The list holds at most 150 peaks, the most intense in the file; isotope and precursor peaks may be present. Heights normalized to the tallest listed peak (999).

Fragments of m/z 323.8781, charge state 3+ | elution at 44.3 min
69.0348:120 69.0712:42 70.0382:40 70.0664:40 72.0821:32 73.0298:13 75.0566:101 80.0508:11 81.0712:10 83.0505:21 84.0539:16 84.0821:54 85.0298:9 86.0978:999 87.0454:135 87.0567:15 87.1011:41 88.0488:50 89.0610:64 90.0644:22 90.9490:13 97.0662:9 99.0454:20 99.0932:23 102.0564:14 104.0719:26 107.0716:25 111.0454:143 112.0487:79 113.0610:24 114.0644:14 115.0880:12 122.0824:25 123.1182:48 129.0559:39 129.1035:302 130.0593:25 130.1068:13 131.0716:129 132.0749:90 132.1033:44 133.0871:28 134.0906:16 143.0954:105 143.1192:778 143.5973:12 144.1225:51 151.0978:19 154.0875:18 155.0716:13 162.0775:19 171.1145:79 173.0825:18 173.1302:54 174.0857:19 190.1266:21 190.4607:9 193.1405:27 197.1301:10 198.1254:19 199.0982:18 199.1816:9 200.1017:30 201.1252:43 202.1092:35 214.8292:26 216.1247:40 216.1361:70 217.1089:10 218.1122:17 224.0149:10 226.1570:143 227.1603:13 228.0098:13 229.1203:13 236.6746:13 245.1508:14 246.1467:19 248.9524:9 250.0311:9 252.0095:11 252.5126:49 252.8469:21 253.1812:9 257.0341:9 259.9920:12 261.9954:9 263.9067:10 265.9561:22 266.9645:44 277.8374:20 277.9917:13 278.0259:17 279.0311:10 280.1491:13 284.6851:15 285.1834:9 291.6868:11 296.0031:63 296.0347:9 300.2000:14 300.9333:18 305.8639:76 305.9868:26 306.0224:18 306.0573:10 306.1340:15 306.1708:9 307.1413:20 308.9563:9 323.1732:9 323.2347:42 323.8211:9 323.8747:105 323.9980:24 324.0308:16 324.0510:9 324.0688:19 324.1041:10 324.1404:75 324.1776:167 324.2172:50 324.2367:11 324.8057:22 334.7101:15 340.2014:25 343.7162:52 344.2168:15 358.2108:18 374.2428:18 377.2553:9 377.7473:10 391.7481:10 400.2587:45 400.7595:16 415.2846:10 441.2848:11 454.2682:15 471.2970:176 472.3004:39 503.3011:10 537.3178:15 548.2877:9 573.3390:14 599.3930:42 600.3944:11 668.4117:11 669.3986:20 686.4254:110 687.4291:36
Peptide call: GIISKPKNL (confidence 0.95)
PTMs: none; Chemical formula: C44H80N12O12; Explained intensity: 48%; Backbone bonds with an ion: 7 of 8; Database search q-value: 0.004
Fragment assignments: imm(P) = 70.0664; imm(K-NH3) = 84.0821; imm(L/I) = 86.0978; imm(N) = 87.0567; imm(L/I) M+1 = 87.1011; y1 = 132.1033; a2 = 143.1192; a2 M+1 = 144.1225; b2 = 171.1145; internal IS-CO = 173.1302; internal SK-H2O = 198.1254; internal IS = 201.1252; internal SK = 216.1361; internal KP = 226.1570; internal KP M+1 = 227.1603; y2-NH3 = 229.1203; y2 = 246.1467; y5-NH3++ = 291.6868; y5++ = 300.2000; prec+++ = 323.8747; y6-H2O++ = 334.7101; internal PKN = 340.2014; y6++ = 343.7162; y6++ M+1 = 344.2168; y3 = 374.2428; y7-NH3++ = 391.7481; y7++ = 400.2587; y7++ M+1 = 400.7595; internal SKPK = 441.2848; y4-NH3 = 454.2682; y4 = 471.2970; y4 M+1 = 472.3004; y5 = 599.3930; y5 M+1 = 600.3944; y6-H2O = 668.4117; y6-NH3 = 669.3986; y6 = 686.4254; y6 M+1 = 687.4291

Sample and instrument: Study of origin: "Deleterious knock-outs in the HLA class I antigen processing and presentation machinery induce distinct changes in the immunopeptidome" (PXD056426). The sample originates from Homo sapiens. Sample conditions: strain: HAP1; material: cultured cells; extract: HLA class I immunopeptides (W6/32 immunoprecipitation). Prep note: protease digestion skipped. Run on Q Exactive HF, fragmented with HCD.